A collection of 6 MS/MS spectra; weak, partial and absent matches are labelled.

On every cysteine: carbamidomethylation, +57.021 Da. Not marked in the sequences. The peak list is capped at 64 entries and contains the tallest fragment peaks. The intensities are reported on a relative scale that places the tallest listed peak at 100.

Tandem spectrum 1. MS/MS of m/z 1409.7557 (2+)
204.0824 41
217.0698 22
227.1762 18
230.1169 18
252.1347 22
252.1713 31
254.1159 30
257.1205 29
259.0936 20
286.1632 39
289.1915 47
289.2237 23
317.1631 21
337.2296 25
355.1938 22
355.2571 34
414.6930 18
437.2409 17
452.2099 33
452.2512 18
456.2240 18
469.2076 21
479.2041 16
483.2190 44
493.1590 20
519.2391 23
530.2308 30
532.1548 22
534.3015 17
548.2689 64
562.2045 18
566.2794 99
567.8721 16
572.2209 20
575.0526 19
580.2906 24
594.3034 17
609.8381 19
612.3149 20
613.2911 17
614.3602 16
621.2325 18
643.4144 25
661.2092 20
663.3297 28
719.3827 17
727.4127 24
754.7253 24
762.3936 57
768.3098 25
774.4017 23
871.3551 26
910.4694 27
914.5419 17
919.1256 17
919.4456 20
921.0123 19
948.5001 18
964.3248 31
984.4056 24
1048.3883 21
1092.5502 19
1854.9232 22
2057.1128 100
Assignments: 289.1915 = y3, 2057.1128 = y21, 566.2794 = b5, 663.3297 = b6, 762.3936 = b7, 548.2689 = b5-H2O
Top candidate: TSYITPVPGGVGPM[+15.9949]TVAM[+15.9949]LVSNVLLAAK (confidence 55%); or another sequence or form (confidence 45%)

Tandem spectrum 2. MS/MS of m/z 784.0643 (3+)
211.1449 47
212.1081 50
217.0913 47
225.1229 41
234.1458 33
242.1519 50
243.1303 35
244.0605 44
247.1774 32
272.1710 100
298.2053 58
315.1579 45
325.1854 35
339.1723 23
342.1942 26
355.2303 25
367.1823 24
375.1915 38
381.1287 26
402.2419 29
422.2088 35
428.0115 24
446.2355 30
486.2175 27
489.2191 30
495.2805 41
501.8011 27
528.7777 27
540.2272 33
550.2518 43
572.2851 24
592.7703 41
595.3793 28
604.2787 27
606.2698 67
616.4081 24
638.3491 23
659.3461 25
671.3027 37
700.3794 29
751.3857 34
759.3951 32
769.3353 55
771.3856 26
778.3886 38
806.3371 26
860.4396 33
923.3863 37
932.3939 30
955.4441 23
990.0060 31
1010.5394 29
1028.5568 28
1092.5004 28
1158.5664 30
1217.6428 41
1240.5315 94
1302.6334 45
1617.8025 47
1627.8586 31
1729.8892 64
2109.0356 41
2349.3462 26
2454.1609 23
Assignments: 402.2419 = y3, 759.3951 = y6, 860.4396 = y7, 751.3857 = y13²⁺, 1729.8892 = y15, 2109.0356 = y18, 242.1519 = b2, 422.2088 = y7-NH3²⁺, 225.1229 = b2-NH3, 339.1723 = b3-H2O, 778.3886 = parent-NH3³⁺
Top candidate: QLDTYLDGIDDLKTLEDQVR (confidence 85%); or another sequence or form (confidence 15%)

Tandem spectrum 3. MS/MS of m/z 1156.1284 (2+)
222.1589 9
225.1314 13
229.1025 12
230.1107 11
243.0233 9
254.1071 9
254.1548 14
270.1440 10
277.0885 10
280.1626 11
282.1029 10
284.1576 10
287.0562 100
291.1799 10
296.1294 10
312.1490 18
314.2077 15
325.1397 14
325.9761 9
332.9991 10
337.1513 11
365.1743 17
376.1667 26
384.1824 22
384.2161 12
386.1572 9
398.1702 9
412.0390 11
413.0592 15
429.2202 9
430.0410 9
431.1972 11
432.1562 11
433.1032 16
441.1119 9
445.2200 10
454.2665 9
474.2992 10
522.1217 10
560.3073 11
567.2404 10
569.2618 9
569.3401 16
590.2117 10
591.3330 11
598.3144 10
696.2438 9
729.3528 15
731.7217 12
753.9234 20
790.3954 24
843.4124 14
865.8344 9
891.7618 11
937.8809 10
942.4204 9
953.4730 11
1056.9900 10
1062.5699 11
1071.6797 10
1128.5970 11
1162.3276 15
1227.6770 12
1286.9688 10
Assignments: 560.3073 = y5, 1227.6770 = y11, 314.2077 = b3, 843.4124 = b8, 953.4730 = b9-H2O
Top candidate: LSLNDSNVQIIEVNLVENAVK (confidence 60%); or another sequence or form (confidence 40%)

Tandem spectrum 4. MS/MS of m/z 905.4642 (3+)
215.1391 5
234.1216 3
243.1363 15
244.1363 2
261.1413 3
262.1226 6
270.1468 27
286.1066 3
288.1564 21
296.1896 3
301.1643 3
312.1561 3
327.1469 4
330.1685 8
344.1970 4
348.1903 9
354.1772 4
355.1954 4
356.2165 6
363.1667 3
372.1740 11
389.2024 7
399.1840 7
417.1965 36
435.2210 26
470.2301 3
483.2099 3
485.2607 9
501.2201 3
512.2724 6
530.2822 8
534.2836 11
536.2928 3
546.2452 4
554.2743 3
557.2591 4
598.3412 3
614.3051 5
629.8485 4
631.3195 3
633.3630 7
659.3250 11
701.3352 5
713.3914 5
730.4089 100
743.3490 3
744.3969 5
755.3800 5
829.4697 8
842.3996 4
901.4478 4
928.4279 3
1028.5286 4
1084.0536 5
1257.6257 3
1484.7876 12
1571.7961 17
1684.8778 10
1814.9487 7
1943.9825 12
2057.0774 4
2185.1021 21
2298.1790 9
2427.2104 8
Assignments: 348.1903 = y3, 435.2210 = y4, 534.2836 = y5, 633.3630 = y6, 730.4089 = y7, 829.4697 = y8, 629.8485 = y11²⁺, 1484.7876 = y13, 1571.7961 = y14, 1684.8778 = y15, 1028.5286 = y18²⁺, 2185.1021 = y19, 2298.1790 = y20, 2427.2104 = y21, 288.1564 = b3, 417.1965 = b4, 530.2822 = b5, 659.3250 = b6, 901.4478 = b8, 713.3914 = y7-NH3, 1084.0536 = y19-H2O²⁺, 270.1468 = b3-H2O, 399.1840 = b4-H2O, 512.2724 = b5-H2O, 389.2024 = a4, 312.1561 = internal SLE-H2O, 330.1685 = internal SLE, 355.1954 = internal PEK, 356.2165 = internal LEI, 372.1740 = internal EIE, 485.2607 = internal LEIE, 501.2201 = internal ELEE
Top candidate: SSLEIELEELSPEKDWVPVVSNSK (confidence 99%)

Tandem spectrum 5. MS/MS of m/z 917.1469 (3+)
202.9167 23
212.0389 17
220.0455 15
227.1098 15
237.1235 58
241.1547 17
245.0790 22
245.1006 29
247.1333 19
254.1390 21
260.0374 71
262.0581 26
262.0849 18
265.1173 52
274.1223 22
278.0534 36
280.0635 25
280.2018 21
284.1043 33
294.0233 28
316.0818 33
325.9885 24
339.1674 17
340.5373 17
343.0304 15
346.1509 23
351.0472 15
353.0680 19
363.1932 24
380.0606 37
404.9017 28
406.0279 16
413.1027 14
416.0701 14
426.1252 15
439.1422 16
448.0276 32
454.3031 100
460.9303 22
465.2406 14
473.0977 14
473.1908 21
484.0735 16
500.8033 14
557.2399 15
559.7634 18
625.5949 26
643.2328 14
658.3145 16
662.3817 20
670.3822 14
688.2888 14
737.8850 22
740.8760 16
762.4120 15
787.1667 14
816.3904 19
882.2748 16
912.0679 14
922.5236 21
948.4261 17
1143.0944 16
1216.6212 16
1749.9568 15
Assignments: 454.3031 = y4, 670.3822 = y12²⁺, 1143.0944 = y20²⁺, 265.1173 = b2, 465.2406 = b4, 237.1235 = a2
Top candidate: TYVTPDMVNFELKPYVNANVPPLK (confidence 60%); or another sequence or form (confidence 40%)

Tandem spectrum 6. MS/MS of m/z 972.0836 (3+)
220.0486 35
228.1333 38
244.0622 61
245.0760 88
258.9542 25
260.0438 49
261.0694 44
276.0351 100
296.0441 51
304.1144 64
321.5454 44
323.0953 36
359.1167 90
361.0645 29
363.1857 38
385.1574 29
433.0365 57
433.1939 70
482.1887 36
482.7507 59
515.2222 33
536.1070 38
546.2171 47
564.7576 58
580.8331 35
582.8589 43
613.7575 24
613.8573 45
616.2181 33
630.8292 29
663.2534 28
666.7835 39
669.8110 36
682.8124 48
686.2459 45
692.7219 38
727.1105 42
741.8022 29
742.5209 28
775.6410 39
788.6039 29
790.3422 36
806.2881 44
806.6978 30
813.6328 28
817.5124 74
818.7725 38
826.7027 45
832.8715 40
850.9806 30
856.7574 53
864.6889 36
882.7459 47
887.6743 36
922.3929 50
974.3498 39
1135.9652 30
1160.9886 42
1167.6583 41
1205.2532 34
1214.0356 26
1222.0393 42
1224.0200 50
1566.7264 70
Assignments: 363.1857 = y3, 1566.7264 = y15, 1222.0393 = y23²⁺, 245.0760 = b2, 359.1167 = b3, 433.1939 = y4-NH3, 1224.0200 = b23-H2O²⁺
Top candidate: DENISSENSEENTSDKTLDNNAGSSEK (confidence 60%); or another sequence or form (confidence 40%)

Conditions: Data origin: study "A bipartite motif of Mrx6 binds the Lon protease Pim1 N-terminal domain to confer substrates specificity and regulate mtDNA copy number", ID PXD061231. The sample derives from Saccharomyces cerevisiae. The study asks how the Pet20-domain protein Mrx6, with Pet20 and Mam33, regulates mitochondrial DNA copy number in budding yeast through the Lon protease Pim1. Mitochondrial proteomes and immunoprecipitates from wild-type and mutant strains were analysed by LC-MS/MS to find proteins stabilised when the Mrx6-Pim1 interaction is lost. The proteins had been digested by trypsin. What were the spectra measured on? impact II. These are deconvoluted peaks, so an ion of higher charge, the precursor included, can appear at its 1+ m/z.